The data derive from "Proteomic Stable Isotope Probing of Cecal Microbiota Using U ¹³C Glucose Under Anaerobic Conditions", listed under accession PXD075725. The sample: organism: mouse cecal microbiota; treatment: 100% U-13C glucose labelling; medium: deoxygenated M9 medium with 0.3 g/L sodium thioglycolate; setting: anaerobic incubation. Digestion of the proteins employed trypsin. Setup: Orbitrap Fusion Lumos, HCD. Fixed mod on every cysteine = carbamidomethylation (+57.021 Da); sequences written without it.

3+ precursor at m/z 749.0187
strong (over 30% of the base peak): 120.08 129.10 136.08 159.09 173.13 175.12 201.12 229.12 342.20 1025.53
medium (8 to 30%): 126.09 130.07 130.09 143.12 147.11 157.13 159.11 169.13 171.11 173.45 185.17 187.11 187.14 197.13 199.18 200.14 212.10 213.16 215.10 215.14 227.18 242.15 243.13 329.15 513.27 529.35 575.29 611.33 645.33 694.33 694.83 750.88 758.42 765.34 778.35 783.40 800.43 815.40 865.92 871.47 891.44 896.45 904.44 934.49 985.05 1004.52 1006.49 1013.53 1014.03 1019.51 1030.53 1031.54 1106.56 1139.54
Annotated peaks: 175.12 = y1, 1139.54 = y9, 694.33 = y11++, 750.88 = y12++, 815.40 = y13++, 865.92 = y14++, 215.10 = b2, 329.15 = b3, 187.11 = a2, 120.08 = imm(F), 159.09 = imm(W), 694.83 = y11++ isotope
Candidates, best first:
1. VDNWTEIFTGWNDQLNHR, probability 0.99
Elemental formula: C100H141N29O31; Calculated mass: 2244.0348 Da; Explained intensity: 20%; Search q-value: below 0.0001; Observed mass: 2244.034 Da